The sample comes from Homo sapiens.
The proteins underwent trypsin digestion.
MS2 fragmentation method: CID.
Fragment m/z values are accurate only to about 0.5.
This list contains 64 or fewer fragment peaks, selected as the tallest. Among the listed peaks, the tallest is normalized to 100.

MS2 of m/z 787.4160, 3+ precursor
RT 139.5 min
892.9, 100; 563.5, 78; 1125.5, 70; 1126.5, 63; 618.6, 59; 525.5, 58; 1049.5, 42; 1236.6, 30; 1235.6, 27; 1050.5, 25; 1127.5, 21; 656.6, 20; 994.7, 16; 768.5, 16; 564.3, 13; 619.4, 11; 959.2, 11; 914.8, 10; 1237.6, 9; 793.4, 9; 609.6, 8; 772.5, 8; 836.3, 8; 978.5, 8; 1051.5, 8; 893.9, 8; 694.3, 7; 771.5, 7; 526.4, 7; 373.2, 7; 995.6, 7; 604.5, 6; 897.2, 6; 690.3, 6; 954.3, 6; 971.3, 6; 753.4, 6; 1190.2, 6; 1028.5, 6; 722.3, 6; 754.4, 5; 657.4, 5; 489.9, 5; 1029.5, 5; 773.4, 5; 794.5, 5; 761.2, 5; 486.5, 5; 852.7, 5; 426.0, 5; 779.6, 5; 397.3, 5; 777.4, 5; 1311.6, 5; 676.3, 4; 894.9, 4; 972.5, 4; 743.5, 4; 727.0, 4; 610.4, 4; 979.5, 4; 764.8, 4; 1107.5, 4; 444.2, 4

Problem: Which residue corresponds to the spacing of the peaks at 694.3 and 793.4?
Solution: Peak-to-peak difference 99.1; matches valine (V), residue mass 99.1.

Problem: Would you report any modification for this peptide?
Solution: The answer is yes: a TMT 6/10/11-plex tag on the N-terminus.

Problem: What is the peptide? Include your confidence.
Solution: [+229.1629]-TYSLVGQAWPGPLADMAPTR [secure, 99%]

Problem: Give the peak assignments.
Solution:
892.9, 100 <?>; 563.5, 78 <y11^2+>; 1125.5, 70 <y11>; 1126.5, 63 <y11 isotope>; 618.6, 59 <b9^2+>; 525.5, 58 <b8^2+>; 1049.5, 42 <b8>; 1236.6, 30 <?>; 1235.6, 27 <b9>; 1050.5, 25 <b8 isotope>; 1127.5, 21 <?>; 656.6, 20 <y12^2+>; 994.7, 16 <b17^2+>; 768.5, 16 <?>; 564.3, 13 <?>; 619.4, 11 <?>; 959.2, 11 <b16^2+>; 914.8, 10 <?>; 1237.6, 9 <?>; 793.4, 9 <b5>; 609.6, 8 <?>; 772.5, 8 <?>; 836.3, 8 <?>; 978.5, 8 <b7>; 1051.5, 8 <?>; 893.9, 8 <?>; 694.3, 7 <b4>; 771.5, 7 <?>; 526.4, 7 <?>; 373.2, 7 <y3>; 995.6, 7 <?>; 604.5, 6 <?>; 897.2, 6 <?>; 690.3, 6 <y6>; 954.3, 6 <?>; 971.3, 6 <?>; 753.4, 6 <?>; 1190.2, 6 <?>; 1028.5, 6 <y10>; 722.3, 6 <?>; 754.4, 5 <?>; 657.4, 5 <?>; 489.9, 5 <?>; 1029.5, 5 <?>; 773.4, 5 <?>; 794.5, 5 <b5 isotope>; 761.2, 5 <?>; 486.5, 5 <?>; 852.7, 5 <?>; 426.0, 5 <?>; 779.6, 5 <?>; 397.3, 5 <?>; 777.4, 5 <?>; 1311.6, 5 <y12>; 676.3, 4 <?>; 894.9, 4 <?>; 972.5, 4 <?>; 743.5, 4 <?>; 727.0, 4 <?>; 610.4, 4 <?>; 979.5, 4 <b7 isotope>; 764.8, 4 <?>; 1107.5, 4 <?>; 444.2, 4 <y4>

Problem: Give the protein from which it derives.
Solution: Linker for activation of T-cells family member 2 (LAT2, Q9GZY6), residues 57 to 76.

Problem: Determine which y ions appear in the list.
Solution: y3, y4, y6, y10, y11 and y12.

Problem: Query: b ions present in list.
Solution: b4, b5, b7, b8, b9, b16 and b17.

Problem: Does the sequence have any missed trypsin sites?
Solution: No missed sites.